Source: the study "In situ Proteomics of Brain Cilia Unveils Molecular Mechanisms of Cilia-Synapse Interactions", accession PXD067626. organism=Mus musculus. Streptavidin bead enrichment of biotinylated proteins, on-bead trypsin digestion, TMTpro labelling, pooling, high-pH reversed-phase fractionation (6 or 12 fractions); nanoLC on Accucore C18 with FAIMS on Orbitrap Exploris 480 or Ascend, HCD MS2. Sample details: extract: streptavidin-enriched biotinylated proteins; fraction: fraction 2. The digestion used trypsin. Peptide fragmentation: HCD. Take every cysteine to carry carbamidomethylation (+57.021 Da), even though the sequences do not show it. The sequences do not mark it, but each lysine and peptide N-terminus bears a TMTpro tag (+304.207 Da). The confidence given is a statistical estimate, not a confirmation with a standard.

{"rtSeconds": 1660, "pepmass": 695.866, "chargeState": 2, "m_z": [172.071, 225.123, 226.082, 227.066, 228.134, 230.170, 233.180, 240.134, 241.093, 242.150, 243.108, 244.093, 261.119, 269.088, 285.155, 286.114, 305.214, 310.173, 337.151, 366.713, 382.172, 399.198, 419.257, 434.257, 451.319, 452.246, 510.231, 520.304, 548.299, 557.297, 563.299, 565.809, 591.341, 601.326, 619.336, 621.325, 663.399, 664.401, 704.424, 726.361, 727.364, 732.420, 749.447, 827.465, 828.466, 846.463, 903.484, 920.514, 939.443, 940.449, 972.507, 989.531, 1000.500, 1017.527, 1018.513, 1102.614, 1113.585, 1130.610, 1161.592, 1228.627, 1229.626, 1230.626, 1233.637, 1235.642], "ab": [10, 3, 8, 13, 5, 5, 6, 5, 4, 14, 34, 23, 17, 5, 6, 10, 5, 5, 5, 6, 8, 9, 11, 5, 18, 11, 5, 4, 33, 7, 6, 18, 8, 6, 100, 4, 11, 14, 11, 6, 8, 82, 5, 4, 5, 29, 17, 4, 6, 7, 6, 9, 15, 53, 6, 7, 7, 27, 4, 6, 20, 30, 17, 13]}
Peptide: NEAINGNLQN
Reliability: high
Also possible: none close
PTMs: only the fixed ones
Intensity explained: 63%
Backbone bonds with an ion: 8 of 9
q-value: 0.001
Species: Mus musculus
Measured neutral mass: 1389.717 Da
Specificity: one end was not made by the enzyme
What each peak is: 261.119 y2 | 419.257 b1 | 548.299 b2 | 619.336 b3 | 732.420 b4 | 846.463 b5 | 903.484 b6 | 1017.527 b7 | 1130.610 b8 | 243.108 y2-H2O | 244.093 y2-NH3 | 601.326 b3-H2O | 1000.500 b7-NH3 | 1113.585 b8-NH3 | 520.304 a2 | 591.341 a3 | 704.424 a4 | 989.531 a7 | 1102.614 a8 | 172.071 internal-NG | 228.134 internal-IN | 242.150 internal-LQ | 285.155 internal-ING | 286.114 internal-NGN | 399.198 internal-INGN | 305.214 intact tag